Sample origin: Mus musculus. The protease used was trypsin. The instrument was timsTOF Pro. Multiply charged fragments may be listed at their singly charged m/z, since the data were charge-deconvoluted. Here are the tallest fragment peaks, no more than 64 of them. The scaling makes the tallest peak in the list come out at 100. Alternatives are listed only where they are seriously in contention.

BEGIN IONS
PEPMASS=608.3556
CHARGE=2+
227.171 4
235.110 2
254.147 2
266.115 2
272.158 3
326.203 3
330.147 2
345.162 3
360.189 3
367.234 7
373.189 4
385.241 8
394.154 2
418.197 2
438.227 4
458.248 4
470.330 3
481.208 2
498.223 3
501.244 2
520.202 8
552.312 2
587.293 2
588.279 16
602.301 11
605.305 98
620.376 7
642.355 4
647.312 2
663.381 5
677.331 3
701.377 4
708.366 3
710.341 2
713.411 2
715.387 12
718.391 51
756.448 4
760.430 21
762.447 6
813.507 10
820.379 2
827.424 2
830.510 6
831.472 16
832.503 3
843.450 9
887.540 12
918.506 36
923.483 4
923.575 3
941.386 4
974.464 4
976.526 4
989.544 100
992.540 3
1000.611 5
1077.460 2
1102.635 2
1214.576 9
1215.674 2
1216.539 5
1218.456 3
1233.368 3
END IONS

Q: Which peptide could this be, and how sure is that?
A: LIASLIPMTTR, probability 99%

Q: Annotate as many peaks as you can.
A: 227.171 [b2], 254.147 [int(IAS-18)], 272.158 [int(IAS)], 330.147 [int(PMT)], 360.189 [y3-17], 367.234 [b4-18], 385.241 [b4], 587.293 [y5-18], 588.279 [y5-17], 605.305 [y5], 718.391 [y6], 831.472 [y7], 918.506 [y8], 989.544 [y9], 1102.635 [y10]

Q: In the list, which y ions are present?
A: y5, y6, y7, y8, y9 and y10.